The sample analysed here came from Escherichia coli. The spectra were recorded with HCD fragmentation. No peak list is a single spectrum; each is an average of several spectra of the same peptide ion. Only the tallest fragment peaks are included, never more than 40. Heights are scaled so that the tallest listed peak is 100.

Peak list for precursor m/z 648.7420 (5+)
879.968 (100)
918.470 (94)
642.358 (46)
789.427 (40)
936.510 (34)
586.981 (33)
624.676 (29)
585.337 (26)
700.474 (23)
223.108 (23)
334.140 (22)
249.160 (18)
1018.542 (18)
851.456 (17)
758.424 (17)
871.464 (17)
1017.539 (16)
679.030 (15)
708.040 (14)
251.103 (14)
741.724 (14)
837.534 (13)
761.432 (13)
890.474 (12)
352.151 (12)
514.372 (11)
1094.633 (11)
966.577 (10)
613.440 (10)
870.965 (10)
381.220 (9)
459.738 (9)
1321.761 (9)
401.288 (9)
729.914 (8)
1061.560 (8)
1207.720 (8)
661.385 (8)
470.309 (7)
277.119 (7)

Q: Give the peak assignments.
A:
y_3 +LIR 401.288
y_4 +I 514.372
y_5 +V 613.440
y_6 +S 700.474
y_7 +H 837.534
y_8 +E 966.577
y_9 +Q 1094.633
y_10 +L 1207.720
y_11 +N 1321.761
y_11^2 661.385
y_12^2 +H 729.914
y_13^2 +G 758.424
y_15^2 +GE 851.456
y_16^2 +G 879.968
y_16^3 586.981
y_17^2 +I 936.510
y_17^3 624.676
y_18^3 +Y 679.030
y_19^2 +S 1061.560
y_19^3 708.040
y_20^3 +T 741.724
b_4 470.309
b_5 +N(+0.98) 585.337
b_6 +G 642.358
b_7 +F 789.427
b_8 +E 918.470
b_8^2 459.738
b_9 +V 1017.539
y_16-H2O^2 870.965
a_7 761.432
a_8 890.474
SY-CO internal 223.108
SY internal 251.103
FE internal 277.119
GFE internal 334.140
TSY internal 352.151
y_16-H2O^2+i 871.464
b_9+i 1018.542

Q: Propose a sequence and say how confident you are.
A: VRLTN(+0.98)GFEVTSYIGGEGHNLQEHSVILIR
Match probability: 99%

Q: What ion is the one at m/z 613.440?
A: m/z 613.440 is identified as y_5, representing the last 5 residues (VILIR), charge 1+.

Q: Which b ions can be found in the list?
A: b4, b5, b6, b7, b8 and b9.

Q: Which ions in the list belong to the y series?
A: y3, y4, y5, y6, y7, y8, y9, y10, y11, y12, y13, y15, y16, y17, y18, y19 and y20.

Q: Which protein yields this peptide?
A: Small ribosomal subunit protein uS12 (rpsL, P0A7S3), residues 55 to 83.